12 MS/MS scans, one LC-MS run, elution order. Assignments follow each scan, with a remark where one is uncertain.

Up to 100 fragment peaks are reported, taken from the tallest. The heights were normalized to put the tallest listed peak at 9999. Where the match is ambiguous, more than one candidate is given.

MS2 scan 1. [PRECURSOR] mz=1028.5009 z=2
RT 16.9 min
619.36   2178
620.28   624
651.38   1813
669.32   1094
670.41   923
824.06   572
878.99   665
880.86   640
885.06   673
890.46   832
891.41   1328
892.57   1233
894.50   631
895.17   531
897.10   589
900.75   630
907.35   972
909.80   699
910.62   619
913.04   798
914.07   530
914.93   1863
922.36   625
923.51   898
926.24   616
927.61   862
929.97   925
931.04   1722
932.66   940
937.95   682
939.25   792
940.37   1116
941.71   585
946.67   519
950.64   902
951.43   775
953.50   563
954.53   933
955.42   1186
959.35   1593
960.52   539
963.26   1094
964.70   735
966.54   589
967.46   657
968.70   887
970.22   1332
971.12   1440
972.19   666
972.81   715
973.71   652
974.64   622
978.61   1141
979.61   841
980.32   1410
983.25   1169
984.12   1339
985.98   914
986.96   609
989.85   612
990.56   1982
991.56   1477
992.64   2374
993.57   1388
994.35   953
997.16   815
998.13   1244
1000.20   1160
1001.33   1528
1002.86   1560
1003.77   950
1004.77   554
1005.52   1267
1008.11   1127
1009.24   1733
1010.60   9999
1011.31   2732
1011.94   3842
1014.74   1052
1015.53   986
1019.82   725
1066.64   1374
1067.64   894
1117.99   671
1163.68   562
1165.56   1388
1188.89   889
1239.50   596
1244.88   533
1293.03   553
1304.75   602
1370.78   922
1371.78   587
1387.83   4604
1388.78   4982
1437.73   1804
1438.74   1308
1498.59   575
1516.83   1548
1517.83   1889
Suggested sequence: PAAATKEPQGDVSNAPSNSSK (90%)
PTMs: none; Precursor error: +0.2 ppm; Intensity explained: 27%; Backbone bonds with an ion: 6 of 20; From protein: HTH La-type RNA-binding domain-containing protein (CHLRE_10g441200v5, A0A2K3DAI3); Precursor neutral mass: 2054.987 Da; Peptide ends: one end was not made by the enzyme; Stretches of unproven order: A2-E7, P8-Q9, G10-D11, S13-A15, P16-K21
Fragment assignments: 619.36 y6 | 620.28 y6 iso1 | 651.38 b7-H2O | 669.32 b7 | 891.41 y9 | 894.50 b9 | 980.32 y20++ | 990.56 y10 | 991.56 y10 iso1 | 1066.64 b11 | 1067.64 b11 iso1 | 1165.56 b12 | 1387.83 y14 | 1388.78 y14 iso1 | 1437.73 b15 | 1438.74 b15 iso1 | 1516.83 y15 or b16-H2O | 1517.83 b16-NH3

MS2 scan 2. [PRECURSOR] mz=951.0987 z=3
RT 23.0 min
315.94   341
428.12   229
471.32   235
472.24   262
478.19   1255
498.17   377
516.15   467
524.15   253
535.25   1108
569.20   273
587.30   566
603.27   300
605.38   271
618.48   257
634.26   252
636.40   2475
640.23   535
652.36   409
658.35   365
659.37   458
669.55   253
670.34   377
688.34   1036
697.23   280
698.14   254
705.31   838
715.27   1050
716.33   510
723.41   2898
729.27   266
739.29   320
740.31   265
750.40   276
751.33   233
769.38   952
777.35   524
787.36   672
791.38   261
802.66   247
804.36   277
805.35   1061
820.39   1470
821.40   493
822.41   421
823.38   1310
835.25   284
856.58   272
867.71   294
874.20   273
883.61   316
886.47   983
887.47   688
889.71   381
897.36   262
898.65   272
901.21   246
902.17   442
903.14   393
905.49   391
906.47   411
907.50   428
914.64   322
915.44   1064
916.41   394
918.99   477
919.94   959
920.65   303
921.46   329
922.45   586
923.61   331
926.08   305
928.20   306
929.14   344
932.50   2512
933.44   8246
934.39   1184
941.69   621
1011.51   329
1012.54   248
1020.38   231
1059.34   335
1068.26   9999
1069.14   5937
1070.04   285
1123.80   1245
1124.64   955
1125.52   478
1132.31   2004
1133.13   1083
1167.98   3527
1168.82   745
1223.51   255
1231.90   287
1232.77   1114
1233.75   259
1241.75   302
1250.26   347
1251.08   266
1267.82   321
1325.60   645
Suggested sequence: AEDAEAQPAEGAEGAEAKPESGGEGAAPPR picked at isotope +2 (65%); else AEDAEAQ[Deamidated]PAEGAEGAEAKPESGGEGAAPPR picked at isotope +1 (15%)
Either deamidation, or the instrument picked a heavier isotope.
Precursor neutral mass: 2850.274 Da (M+2 peak)
Fragment assignments for the leading candidate: 516.15 b5 | 535.25 b11++ | 587.30 b6 | 715.27 b7 | 716.33 b7 iso1 | 1068.26 y23++ | 1132.31 y24++ | 1167.98 y25++

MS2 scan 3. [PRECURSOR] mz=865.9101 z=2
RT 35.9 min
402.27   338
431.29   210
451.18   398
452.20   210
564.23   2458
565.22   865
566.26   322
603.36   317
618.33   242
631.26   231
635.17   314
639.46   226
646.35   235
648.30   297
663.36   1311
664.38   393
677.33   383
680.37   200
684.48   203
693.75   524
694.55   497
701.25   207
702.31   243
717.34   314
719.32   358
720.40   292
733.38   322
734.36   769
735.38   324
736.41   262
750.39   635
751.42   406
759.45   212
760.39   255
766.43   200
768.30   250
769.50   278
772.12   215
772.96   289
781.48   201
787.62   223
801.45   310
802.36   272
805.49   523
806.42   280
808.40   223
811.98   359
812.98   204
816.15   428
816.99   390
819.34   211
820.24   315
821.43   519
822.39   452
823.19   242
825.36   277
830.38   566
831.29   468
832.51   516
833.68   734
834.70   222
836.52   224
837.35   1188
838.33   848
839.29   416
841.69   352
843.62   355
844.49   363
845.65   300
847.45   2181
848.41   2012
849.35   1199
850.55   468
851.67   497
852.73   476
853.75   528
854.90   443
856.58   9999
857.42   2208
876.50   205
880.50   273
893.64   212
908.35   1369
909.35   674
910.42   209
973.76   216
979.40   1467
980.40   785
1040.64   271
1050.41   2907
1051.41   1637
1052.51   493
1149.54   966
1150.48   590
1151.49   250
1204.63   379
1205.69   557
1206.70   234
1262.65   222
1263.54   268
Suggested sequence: QPAGNLVAAAC[Carbamidomethyl]C[Carbamidomethyl]DGAVR picked at isotope +1 (99%)
PTMs: carbamidomethylation on C11 and carbamidomethylation on C12; Intensity explained: 50%; Backbone bonds with an ion: 8 of 16; From protein: Uncharacterized protein (CHLRE_04g220300v5, A0A2K3DU75); Precursor neutral mass: 1729.806 Da (M+1 peak); Stretches of unproven order: Q1-N5, C12-D13, G14-R17
Fragment assignments: 402.27 y4 | 451.18 b5-NH3 | 564.23 b6-NH3 | 565.22 b6-NH3 iso1 | 663.36 b7-NH3 | 664.38 b7-NH3 iso1 | 677.33 y6 | 680.37 b7 | 733.38 b8-H2O | 734.36 b8-NH3 | 735.38 b8-NH3 iso1 | 805.49 b9-NH3 | 806.42 b9-NH3 iso1 | 819.34 y7-H2O | 837.35 y7 | 856.58 precursor-H2O++ | 876.50 b10-NH3 | 908.35 y8 | 909.35 y8 iso1 | 979.40 y9 | 980.40 y9 iso1 | 1050.41 y10 | 1051.41 y10 iso1 | 1149.54 y11 | 1150.48 y11 iso1 | 1262.65 y12

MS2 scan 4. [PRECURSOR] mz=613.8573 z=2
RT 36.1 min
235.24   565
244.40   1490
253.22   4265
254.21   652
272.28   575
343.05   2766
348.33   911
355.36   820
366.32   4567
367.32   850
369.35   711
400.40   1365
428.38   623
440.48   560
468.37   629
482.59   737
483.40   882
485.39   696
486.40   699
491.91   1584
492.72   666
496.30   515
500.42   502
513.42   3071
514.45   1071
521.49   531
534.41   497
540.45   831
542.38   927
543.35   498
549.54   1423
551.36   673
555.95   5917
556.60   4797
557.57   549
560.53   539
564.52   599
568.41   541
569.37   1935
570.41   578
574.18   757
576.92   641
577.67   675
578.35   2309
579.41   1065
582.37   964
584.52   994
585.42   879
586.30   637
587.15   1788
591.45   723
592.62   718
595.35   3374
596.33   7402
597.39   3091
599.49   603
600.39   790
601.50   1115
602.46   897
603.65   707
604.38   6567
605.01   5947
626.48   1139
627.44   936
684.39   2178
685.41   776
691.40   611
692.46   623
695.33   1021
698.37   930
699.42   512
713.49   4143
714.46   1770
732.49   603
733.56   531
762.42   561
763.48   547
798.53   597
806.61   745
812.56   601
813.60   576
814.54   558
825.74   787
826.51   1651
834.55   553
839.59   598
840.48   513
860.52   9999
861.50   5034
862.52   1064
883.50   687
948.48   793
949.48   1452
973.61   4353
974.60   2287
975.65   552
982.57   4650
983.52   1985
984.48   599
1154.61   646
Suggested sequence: DHIFSLLRPK picked at isotope +1 (99%)
PTMs: none; Intensity explained: 47%; Backbone bonds with an ion: 8 of 9; From protein: Mitochondrial ribonuclease P catalytic subunit (CHLRE_13g563850v5, A0A2K3CZ39); Precursor neutral mass: 1225.700 Da (M+1 peak); Stretches of unproven order: none
Fragment assignments: 235.24 b2-H2O | 244.40 y2 | 253.22 b2 | 366.32 b3 | 367.32 b3 iso1 | 400.40 y3 | 485.39 a4 | 491.91 b8++ | 513.42 y4 or b4 | 540.45 b9++ | 555.95 y9++ | 582.37 b5-H2O | 600.39 b5 | 604.38 precursor-H2O++ | 626.48 y5 | 695.33 b6-H2O | 713.49 y6 | 714.46 y6 iso1 | 826.51 b7 | 860.52 y7 | 861.50 y7 iso1 | 973.61 y8 | 974.60 y8 iso1 | 982.57 b8 | 983.52 b8 iso1

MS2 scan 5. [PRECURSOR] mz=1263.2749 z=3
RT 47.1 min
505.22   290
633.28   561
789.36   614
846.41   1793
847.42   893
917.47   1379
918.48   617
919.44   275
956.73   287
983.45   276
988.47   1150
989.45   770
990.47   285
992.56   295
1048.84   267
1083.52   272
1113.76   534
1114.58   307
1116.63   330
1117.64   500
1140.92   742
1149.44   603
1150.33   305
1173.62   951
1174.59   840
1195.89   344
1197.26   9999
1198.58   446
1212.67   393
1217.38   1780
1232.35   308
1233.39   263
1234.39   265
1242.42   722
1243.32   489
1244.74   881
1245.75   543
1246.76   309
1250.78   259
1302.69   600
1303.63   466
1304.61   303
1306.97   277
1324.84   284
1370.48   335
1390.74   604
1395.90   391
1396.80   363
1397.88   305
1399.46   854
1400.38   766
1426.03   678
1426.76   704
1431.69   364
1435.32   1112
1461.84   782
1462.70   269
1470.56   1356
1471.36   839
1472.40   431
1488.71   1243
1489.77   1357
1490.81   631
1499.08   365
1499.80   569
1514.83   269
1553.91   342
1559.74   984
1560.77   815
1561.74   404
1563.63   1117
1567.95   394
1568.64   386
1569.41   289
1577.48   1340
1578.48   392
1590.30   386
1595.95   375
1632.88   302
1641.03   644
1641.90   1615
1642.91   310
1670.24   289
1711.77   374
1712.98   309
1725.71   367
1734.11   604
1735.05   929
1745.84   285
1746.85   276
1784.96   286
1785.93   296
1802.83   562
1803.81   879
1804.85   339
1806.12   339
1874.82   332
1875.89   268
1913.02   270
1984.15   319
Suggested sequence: KPPLAENAN[Deamidated]LYLASASAAEAGGEAGEEGQAAGGVQGEGSR picked at isotope +2 (45%); else KPPLAEN[Deamidated]ANLYLASASAAEAGGEAGEEGQAAGGVQGEGSR picked at isotope +2 (40%)
From protein: EF-hand domain-containing protein (CHLRE_13g562800v5, A0A2K3CZ36); Precursor neutral mass: 3786.803 Da (M+2 peak)
Fragment assignments for the leading candidate: 505.22 y5 | 633.28 y6 | 789.36 y8 | 846.41 y9 | 847.42 y9 iso1 | 917.47 y10 | 988.47 y11 | 989.45 y11 iso1 | 992.56 b20++ | 1173.62 y13 | 1174.59 y13 iso1 | 1212.67 b11 | 1302.69 y14 | 1303.63 y14 iso1 | 1399.46 b29++ | 1431.69 y15 | 1435.32 b30++ | 1470.56 b31++ or y16-H2O | 1488.71 y16 | 1559.74 y17 | 1560.77 y17 iso1 | 1577.48 b34++ | 1641.90 b16 | 1642.91 b16 iso1 | 1745.84 y19 | 1746.85 y19 iso1 | 1802.83 y20 | 1913.02 b19 | 1984.15 b20

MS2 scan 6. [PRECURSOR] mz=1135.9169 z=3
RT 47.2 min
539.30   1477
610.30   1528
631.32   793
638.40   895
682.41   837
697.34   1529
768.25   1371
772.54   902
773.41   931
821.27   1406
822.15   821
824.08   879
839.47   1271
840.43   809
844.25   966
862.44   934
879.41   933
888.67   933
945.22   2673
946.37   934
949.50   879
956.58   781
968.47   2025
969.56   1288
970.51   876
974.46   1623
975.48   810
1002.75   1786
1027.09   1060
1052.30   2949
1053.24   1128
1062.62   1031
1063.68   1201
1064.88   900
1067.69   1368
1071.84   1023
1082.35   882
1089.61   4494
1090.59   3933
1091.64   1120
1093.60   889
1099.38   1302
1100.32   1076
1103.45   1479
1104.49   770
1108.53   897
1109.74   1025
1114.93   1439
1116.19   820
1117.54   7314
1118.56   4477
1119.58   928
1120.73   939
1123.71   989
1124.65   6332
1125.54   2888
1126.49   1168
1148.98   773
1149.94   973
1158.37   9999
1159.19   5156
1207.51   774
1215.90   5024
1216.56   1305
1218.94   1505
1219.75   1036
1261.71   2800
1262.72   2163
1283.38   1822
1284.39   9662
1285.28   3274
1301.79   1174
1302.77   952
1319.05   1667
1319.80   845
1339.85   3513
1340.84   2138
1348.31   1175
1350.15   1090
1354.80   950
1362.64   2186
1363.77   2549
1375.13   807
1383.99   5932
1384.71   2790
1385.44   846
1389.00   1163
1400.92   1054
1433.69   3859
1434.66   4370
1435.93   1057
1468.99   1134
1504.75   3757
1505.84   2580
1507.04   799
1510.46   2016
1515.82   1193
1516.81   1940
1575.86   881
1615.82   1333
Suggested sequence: VLLAAAVAQHDPDVDN[Deamidated]GAAAAATHGVEAASGPAPLR picked at isotope +1 (70%); else VLLAAAVAQHDPDVDNGAAAAATHGVEAASGPAPLR picked at isotope +2 (15%)
Either deamidation, or the instrument picked a heavier isotope.
From protein: Uncharacterized protein (CHLRE_12g498150v5, A0A2K3D3E8); Precursor neutral mass: 3404.729 Da (M+1 peak)
Fragment assignments for the leading candidate: 539.30 b6 | 610.30 y6 | 631.32 y13++ | 638.40 b7 | 697.34 y7 | 824.08 y18++ | 839.47 y9 | 840.43 y9 iso1 | 956.58 b10-H2O | 968.47 y10 | 969.56 y10 iso1 | 1063.68 b23-H2O++ | 1067.69 y11 | 1089.61 b11 | 1090.59 b11 iso1 | 1124.65 y12 | 1125.54 y12 iso1 | 1158.37 y25++ | 1215.90 y26++ | 1261.71 y13 | 1262.72 y13 iso1 | 1284.39 y27++ | 1319.05 b28++ | 1354.80 b29++ | 1362.64 y14 | 1383.99 y29++ | 1433.69 y15 | 1504.75 y16 | 1505.84 y16 iso1 | 1515.82 b15 | 1575.86 y17 | 1615.82 b35++

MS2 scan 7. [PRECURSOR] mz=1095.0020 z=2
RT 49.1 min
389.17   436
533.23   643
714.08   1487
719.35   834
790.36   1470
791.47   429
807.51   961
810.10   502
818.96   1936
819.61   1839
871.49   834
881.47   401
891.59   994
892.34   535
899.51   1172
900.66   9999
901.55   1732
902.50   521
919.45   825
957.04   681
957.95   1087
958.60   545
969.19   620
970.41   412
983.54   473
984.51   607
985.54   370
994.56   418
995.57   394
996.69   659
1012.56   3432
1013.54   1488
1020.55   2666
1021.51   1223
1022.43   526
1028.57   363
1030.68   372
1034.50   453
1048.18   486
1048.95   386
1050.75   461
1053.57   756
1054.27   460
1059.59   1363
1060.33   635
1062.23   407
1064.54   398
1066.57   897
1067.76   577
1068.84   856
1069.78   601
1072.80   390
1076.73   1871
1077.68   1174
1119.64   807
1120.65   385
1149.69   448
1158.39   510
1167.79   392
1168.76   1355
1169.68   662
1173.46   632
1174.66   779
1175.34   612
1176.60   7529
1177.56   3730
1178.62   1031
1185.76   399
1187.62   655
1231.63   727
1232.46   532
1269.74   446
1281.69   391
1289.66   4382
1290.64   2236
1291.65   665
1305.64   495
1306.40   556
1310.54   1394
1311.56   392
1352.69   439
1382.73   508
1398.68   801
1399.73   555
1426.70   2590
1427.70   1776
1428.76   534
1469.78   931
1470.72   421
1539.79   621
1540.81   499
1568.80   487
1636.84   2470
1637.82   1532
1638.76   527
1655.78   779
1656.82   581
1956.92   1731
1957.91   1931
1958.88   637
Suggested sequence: SWDYPLHLGVTEAGEGEDGR picked at isotope +1 (99%)
PTMs: none; Intensity explained: 64%; Backbone bonds with an ion: 14 of 19; Precursor neutral mass: 2187.989 Da (M+1 peak); Stretches of unproven order: S1-W2, G14-E15, G16-D18, G19-R20
Fragment assignments: 389.17 b3 | 533.23 y5 | 714.08 y14++ | 719.35 y7 | 790.36 y8 | 791.47 y8 iso1 | 818.96 y16++ | 871.49 a7 | 881.47 b7-H2O | 891.59 y17-H2O++ | 899.51 b7 | 900.66 y17++ | 919.45 y9 | 957.95 y18++ | 984.51 a8 | 994.56 b8-H2O | 1012.56 b8 | 1013.54 b8 iso1 | 1020.55 y10 | 1021.51 y10 iso1 | 1119.64 y11 | 1120.65 y11 iso1 | 1168.76 b10 | 1169.68 b10 iso1 | 1176.60 y12 | 1177.56 y12 iso1 | 1269.74 b11 | 1289.66 y13 | 1290.64 y13 iso1 | 1398.68 b12 | 1399.73 b12 iso1 | 1426.70 y14 | 1427.70 y14 iso1 | 1469.78 b13 | 1470.72 b13 iso1 | 1539.79 y15 | 1540.81 y15 iso1 | 1636.84 y16 | 1655.78 b15 | 1656.82 b15 iso1 | 1956.92 b18 | 1957.91 b18 iso1

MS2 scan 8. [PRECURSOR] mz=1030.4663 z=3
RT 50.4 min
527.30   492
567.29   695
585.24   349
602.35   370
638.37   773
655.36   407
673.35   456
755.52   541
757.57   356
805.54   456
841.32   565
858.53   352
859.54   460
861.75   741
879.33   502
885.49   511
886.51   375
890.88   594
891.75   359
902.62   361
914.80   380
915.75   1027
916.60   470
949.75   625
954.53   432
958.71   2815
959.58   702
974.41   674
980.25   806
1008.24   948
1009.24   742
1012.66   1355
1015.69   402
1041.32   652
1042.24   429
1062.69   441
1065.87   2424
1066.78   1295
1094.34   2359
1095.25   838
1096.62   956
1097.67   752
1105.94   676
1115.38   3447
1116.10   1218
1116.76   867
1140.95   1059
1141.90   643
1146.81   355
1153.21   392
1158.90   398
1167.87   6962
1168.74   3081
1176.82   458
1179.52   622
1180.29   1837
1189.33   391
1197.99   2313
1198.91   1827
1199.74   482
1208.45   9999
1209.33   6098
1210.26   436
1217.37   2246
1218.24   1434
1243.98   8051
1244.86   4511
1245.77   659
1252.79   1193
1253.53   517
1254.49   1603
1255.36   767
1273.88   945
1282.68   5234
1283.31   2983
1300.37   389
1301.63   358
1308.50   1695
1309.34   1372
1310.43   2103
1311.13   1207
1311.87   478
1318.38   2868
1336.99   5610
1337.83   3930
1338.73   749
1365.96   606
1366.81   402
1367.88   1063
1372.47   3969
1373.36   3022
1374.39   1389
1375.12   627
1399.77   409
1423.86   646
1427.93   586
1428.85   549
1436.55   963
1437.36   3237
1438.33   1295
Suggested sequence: SQEAGEAGEVDVSMALAQQATEMQAQHDR picked at isotope +2 (50%); else SQEAGEAGEVDVSMALAQQATEMQAQ[Deamidated]HDR picked at isotope +1 (15%); else SQEAGEAGEVDVSMALAQQATEMQ[Deamidated]AQHDR picked at isotope +1 (15%); else SQEAGEAGEVDVSMALAQQ[Deamidated]ATEMQAQHDR picked at isotope +1 (10%)
Either deamidation, or the instrument picked a heavier isotope.
From protein: Luc7-like protein (CHLRE_14g621300v5, A0A2K3CY04); Precursor neutral mass: 3088.377 Da (M+2 peak)
Fragment assignments for the leading candidate: 602.35 b6 | 673.35 b7 | 885.49 y7 | 958.71 y17++ | 1008.24 y18++ | 1065.87 y19++ | 1115.38 y9 or y20++ | 1167.87 b23++ | 1179.52 y21++ | 1208.45 y22++ | 1243.98 y23++ | 1308.50 y24++ | 1336.99 y25++ | 1372.47 y26++ | 1399.77 b27++ | 1436.55 y27++

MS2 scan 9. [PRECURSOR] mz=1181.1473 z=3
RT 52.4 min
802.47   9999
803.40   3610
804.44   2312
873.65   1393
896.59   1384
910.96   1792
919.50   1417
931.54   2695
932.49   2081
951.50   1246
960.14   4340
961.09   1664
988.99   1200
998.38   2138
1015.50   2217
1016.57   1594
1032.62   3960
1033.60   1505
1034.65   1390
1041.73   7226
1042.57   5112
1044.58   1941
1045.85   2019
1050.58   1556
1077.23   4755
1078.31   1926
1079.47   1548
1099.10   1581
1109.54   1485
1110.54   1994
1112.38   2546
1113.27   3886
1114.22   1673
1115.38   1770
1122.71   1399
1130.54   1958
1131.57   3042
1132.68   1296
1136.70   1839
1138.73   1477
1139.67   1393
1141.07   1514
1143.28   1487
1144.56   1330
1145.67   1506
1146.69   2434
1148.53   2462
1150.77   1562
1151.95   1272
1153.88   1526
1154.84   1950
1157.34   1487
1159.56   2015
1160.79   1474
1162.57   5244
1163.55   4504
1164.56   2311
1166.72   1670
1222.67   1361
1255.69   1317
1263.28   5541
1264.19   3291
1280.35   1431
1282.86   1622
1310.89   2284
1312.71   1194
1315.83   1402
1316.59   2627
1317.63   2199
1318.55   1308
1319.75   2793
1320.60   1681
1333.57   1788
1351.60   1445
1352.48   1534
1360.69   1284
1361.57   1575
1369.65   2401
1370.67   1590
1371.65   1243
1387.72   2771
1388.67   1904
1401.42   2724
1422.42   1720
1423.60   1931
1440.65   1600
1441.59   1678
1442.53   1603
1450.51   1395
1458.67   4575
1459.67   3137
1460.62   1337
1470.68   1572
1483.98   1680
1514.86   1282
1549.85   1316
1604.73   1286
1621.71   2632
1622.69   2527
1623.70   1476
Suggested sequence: EMSYNNYLDADAAYQC[Carbamidomethyl]C[Carbamidomethyl]C[Carbamidomethyl]DYTEPSC[Carbamidomethyl]VIVK picked at isotope +2 (95%)
PTMs: carbamidomethylation on C16, carbamidomethylation on C17, carbamidomethylation on C18 and carbamidomethylation on C25; Intensity explained: 37%; Backbone bonds with an ion: 12 of 28; From protein: MGS-like domain-containing protein (CHLRE_12g537581v5, A0A2K3D597); Precursor neutral mass: 3540.420 Da (M+2 peak); Stretches of unproven order: E1-N6, A10-D11, Q15-C17, C18-Y20, P23-K29
Fragment assignments: 802.47 y7 | 803.40 y7 iso1 | 931.54 y8 | 960.14 y15++ | 1015.50 b8 | 1016.57 b8 iso1 | 1032.62 y9 | 1033.60 y9 iso1 | 1041.73 y16++ | 1077.23 y17++ | 1130.54 b9 | 1263.28 y21++ | 1316.59 b11 | 1317.63 b11 iso1 | 1319.75 y22++ | 1369.65 b22++ or b12-H2O | 1401.42 y23++ | 1440.65 b13-H2O | 1441.59 b13-NH3 | 1442.53 b13-NH3 iso1 | 1458.67 b13 | 1459.67 b13 iso1 | 1470.68 y12 | 1621.71 b14 | 1622.69 b14 iso1

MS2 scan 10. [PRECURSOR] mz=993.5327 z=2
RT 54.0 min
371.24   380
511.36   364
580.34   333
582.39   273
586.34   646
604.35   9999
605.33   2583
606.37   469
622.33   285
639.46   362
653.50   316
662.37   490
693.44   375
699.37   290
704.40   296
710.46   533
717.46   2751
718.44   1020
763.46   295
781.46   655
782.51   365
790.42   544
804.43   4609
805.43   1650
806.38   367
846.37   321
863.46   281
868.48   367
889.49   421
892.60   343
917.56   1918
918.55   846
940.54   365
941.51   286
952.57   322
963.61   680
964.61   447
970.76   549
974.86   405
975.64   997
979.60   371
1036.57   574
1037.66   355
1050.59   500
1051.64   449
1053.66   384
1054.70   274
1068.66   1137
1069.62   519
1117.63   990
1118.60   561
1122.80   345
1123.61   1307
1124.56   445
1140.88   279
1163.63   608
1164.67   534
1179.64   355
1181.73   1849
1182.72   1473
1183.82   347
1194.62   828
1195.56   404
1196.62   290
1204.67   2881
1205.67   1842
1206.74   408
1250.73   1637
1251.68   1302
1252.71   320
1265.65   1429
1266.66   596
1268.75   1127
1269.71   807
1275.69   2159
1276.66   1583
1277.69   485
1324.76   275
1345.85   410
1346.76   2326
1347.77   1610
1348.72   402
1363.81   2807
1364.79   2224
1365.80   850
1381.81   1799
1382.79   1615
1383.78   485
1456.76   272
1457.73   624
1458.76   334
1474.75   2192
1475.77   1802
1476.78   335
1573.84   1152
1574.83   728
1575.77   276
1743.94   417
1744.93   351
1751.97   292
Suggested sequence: LQGLVQAASEALSLPSGESK picked at isotope +1 (99%)
PTMs: none; Intensity explained: 73%; Backbone bonds with an ion: 12 of 19; From protein: Calponin-homology (CH) domain-containing protein (CHLRE_17g720500v5, A0A2K3CQA4); Precursor neutral mass: 1985.051 Da (M+1 peak); Stretches of unproven order: L1-Q2, G3-L4, E10-A11, P15-E18, S19-K20
Fragment assignments: 511.36 b5 | 586.34 y6-H2O | 604.35 y6 | 605.33 y6 iso1 | 622.33 b6-NH3 | 639.46 b6 | 693.44 b7-NH3 | 699.37 y7-H2O | 710.46 b7 | 717.46 y7 | 718.44 y7 iso1 | 763.46 b8-H2O | 781.46 b8 | 782.51 b8 iso1 | 804.43 y8 | 805.43 y8 iso1 | 868.48 b9 | 917.56 y9 | 918.55 y9 iso1 | 979.60 b10-H2O | 1050.59 b11-H2O | 1068.66 b11 | 1069.62 b11 iso1 | 1117.63 y11 | 1118.60 y11 iso1 | 1163.63 b12-H2O | 1181.73 b12 | 1182.72 b12 iso1 | 1204.67 y12 | 1205.67 y12 iso1 | 1250.73 b13-H2O | 1268.75 b13 | 1269.71 b13 iso1 | 1275.69 y13 | 1276.66 y13 iso1 | 1346.76 y14 | 1347.77 y14 iso1 | 1363.81 b14-H2O | 1381.81 b14 | 1382.79 b14 iso1 | 1456.76 y15-H2O | 1457.73 y15-NH3 | 1458.76 y15-NH3 iso1 | 1474.75 y15 | 1475.77 y15 iso1 | 1573.84 y16 | 1574.83 y16 iso1 | 1743.94 y18 | 1744.93 y18 iso1 | 1751.97 b18

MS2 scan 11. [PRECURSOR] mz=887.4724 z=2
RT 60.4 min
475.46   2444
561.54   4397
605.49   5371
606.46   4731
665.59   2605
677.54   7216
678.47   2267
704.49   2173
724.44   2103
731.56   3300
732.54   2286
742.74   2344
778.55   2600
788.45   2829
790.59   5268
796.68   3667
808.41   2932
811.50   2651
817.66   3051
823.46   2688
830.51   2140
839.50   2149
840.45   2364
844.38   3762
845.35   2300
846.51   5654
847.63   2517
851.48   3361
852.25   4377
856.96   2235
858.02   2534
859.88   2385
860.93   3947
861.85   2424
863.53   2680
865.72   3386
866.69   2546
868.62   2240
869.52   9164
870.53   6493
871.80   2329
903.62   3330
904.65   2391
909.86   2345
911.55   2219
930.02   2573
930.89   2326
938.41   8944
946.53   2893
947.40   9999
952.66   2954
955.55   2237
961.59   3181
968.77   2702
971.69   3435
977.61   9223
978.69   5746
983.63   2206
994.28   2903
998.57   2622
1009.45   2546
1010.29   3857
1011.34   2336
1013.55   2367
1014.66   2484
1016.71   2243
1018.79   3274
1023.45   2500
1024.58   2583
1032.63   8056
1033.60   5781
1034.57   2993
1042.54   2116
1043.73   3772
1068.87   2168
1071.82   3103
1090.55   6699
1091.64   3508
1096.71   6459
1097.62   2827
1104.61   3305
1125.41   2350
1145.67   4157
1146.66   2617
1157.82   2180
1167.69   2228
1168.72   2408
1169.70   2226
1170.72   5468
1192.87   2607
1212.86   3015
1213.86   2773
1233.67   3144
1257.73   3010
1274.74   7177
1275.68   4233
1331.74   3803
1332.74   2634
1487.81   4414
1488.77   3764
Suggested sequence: WVGGVEIELLAMATGAR picked at isotope +1 (99%)
PTMs: none; Intensity explained: 23%; Backbone bonds with an ion: 9 of 16; From protein: T-complex protein 1 subunit epsilon (CHLRE_03g156750v5, A8J7J2); Precursor neutral mass: 1772.930 Da (M+1 peak); Stretches of unproven order: W1-V2, G3-V5, A13-R17
Fragment assignments: 475.46 y5 | 677.54 y7 | 678.47 y7 iso1 | 790.59 y8 | 903.62 y9 | 904.65 y9 iso1 | 983.63 b9 | 1014.66 y10-H2O | 1032.63 y10 | 1033.60 y10 iso1 | 1096.71 b10 | 1097.62 b10 iso1 | 1145.67 y11 | 1146.66 y11 iso1 | 1167.69 b11 | 1274.74 y12 | 1275.68 y12 iso1 | 1487.81 y15 | 1488.77 y15 iso1

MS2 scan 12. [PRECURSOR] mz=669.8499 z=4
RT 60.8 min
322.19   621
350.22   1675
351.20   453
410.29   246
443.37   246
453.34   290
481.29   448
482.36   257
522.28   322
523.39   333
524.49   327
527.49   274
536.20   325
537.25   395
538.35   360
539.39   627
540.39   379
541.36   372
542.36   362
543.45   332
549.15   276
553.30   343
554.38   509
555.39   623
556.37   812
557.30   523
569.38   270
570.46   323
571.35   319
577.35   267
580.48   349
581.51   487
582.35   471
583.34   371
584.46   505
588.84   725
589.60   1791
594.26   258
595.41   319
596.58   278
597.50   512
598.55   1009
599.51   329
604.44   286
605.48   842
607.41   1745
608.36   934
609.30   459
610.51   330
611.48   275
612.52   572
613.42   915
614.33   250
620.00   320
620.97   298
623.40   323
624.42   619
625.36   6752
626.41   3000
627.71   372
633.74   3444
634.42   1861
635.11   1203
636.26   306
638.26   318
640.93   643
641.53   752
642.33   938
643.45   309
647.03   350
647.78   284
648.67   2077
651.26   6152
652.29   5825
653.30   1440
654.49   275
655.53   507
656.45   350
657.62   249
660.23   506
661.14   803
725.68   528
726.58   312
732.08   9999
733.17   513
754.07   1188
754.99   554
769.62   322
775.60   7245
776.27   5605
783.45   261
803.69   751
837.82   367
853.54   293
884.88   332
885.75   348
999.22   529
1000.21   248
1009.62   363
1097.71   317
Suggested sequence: YWMPVDLYVGGAEHAVLHLLYAR picked at isotope +3 (99%)
PTMs: none; Intensity explained: 22%; Backbone bonds with an ion: 4 of 22; From protein: leucine--tRNA ligase (CHLRE_13g578451v5, A0A2K3D070); Precursor neutral mass: 2675.370 Da (M+3 peak); Stretches of unproven order: Y1-W2, P4-V9, G10-L19, L20-R23
Fragment assignments: 350.22 b2 | 351.20 b2 iso1 | 481.29 b3 | 522.28 y4 | 732.08 y20+++ | 754.07 y14++ | 775.60 y21+++

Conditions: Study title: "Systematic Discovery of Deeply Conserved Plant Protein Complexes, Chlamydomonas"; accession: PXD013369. Taxon: Chlamydomonas reinhardtii. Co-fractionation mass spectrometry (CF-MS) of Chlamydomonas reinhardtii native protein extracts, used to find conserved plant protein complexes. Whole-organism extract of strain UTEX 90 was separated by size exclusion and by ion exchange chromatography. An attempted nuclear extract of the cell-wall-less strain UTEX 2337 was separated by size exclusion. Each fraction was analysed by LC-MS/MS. Experimental condition: run type: fraction series; material: whole cells; fraction: 50. Proteolytic enzyme: trypsin. Fragmented using CID. Expect fragment mass errors of up to 0.5 m/z.